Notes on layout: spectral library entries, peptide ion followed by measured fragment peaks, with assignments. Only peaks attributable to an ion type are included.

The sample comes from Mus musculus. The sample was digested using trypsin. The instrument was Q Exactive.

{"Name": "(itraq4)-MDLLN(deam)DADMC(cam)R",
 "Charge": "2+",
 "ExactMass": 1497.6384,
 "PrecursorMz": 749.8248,
 "mz_array": [133.043, 145.109, 158.092, 175.119, 248.155, 318.123, 391.177, 466.189, 476.265, 504.261, 617.344, 652.254, 732.373, 767.281, 847.399, 882.309, 995.391, 1108.479],
 "intensity_array": [11, 39, 9, 50, 9, 21, 100, 66, 12, 35, 10, 43, 8, 42, 8, 48, 12, 9],
 "annotation": ["imm(C(cam))", "whole tag", "y1-17", "y1", "a1", "y2-17", "b2", "y3", "a3", "b3", "b4", "y5", "b5", "y6", "b6", "y7", "y8", "y9"]}
Probability: 0.99

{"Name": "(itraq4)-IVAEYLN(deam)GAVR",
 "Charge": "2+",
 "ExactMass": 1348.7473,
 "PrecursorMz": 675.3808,
 "mz_array": [136.076, 145.108, 158.092, 175.119, 228.134, 230.197, 258.193, 343.161, 402.246, 557.343, 793.416, 993.500, 1092.568],
 "intensity_array": [36, 48, 21, 100, 33, 16, 32, 14, 70, 12, 18, 21, 45],
 "annotation": ["imm(Y)", "whole tag", "y1-17", "y1", "internal GAV", "a1", "b1", "internal N(deam)GAV", "y4", "b4", "y7", "y9", "y10"]}
Probability: 0.98

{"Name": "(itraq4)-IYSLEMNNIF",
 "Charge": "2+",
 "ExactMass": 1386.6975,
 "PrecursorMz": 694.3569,
 "mz_array": [102.055, 104.053, 120.081, 136.076, 145.109, 166.086, 229.093, 230.198, 246.091, 258.193, 360.133, 421.257, 490.278, 508.289, 593.379, 603.362, 621.374, 722.422, 750.416, 881.457, 995.501, 1092.511, 1109.541],
 "intensity_array": [5, 14, 17, 11, 14, 7, 8, 6, 7, 17, 5, 12, 30, 33, 10, 37, 23, 7, 100, 21, 17, 4, 6],
 "annotation": ["imm(E)", "imm(M)", "imm(F)", "imm(Y)", "whole tag", "y1", "internal NN", "a1", "internal MN", "b1", "internal MNN", "b2", "b3-18", "b3", "a4", "b4-18", "b4", "a5", "b5", "b6", "b7", "b8-17", "b8"]}
Probability: 0.99